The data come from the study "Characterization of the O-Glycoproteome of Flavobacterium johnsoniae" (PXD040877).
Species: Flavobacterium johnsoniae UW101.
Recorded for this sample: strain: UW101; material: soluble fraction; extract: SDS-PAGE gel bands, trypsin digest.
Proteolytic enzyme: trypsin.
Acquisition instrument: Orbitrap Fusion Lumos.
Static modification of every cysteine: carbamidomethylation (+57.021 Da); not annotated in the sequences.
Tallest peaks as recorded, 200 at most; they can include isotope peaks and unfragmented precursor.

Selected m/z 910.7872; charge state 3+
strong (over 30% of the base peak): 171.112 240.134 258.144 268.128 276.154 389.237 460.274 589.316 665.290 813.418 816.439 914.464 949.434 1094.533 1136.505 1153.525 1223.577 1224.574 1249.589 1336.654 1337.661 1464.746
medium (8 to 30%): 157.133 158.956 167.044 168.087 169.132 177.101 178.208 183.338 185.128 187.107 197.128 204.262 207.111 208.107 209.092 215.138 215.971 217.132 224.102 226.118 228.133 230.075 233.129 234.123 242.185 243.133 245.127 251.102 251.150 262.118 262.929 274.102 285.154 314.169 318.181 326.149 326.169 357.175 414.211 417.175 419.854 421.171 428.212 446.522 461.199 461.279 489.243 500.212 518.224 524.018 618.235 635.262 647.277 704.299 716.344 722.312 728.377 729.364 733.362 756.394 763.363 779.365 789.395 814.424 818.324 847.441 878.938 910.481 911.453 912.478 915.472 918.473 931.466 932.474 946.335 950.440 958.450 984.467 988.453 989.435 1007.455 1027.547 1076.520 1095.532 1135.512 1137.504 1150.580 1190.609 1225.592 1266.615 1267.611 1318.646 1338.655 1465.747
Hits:
- [Acetyl]-KNFGPFTDGFIKIEYDNLEALEK (confidence 0.90)
Mods: acetylation on the N-terminus | Intensity explained: 62% | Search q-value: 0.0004 | Protein match: ornithine aminotransferase (Fjoh_4657, A5FAX1) | Stretches of unproven order: F3-G4, P5-F6, T7-D8, G9-F10, N17-L18, E22-K23
Peak assignments: 460.27 y4, 171.11 b1, 258.14 y2-H2O, 1223.58 y10, 389.24 y3, 1336.65 y11, 1094.53 y9, 1224.57 y10 isotope, 276.15 y2, 1337.66 y11 isotope, 268.13 b2-NH3, 1136.51 b10-NH3, 1464.75 y12, 816.44 y7, 949.43 b8, 665.29 int PFTDGF, 1153.53 b10, 589.32 y5, 1249.59 b11-NH3, 414.21 b3-H2O, 1095.53 y9 isotope, 243.13 int IE, 1266.62 b11, 1267.61 b11 isotope, 1465.75 y12 isotope, 461.20 int PFTD, 518.22 int PFTDG, 314.17 int LEA, 318.18 int GFI, 228.13 int NL, 245.13 b4²⁺, 242.19 int IK, 461.28 y4 isotope, 989.44 b9-NH3, 357.18 int NLE, 274.10 int TDG, 716.34 b6-NH3, 1135.51 b10-H2O, 931.47 y8, 421.17 int FTDG, 932.47 y8 isotope, 1137.50 b10-NH3 isotope, 988.45 b9-H2O, 1338.66 y11 2nd isotope, 950.44 b8 isotope, 1076.52 y9-H2O, 262.12 int NF, 285.15 b2, 230.08 int DN, 215.14 int IE-CO, 489.24 b4, 1318.65 y11-H2O, 428.21 int NLEA, 234.12 int NF-CO, 185.13 int AL, 733.36 b6, 157.13 int AL-CO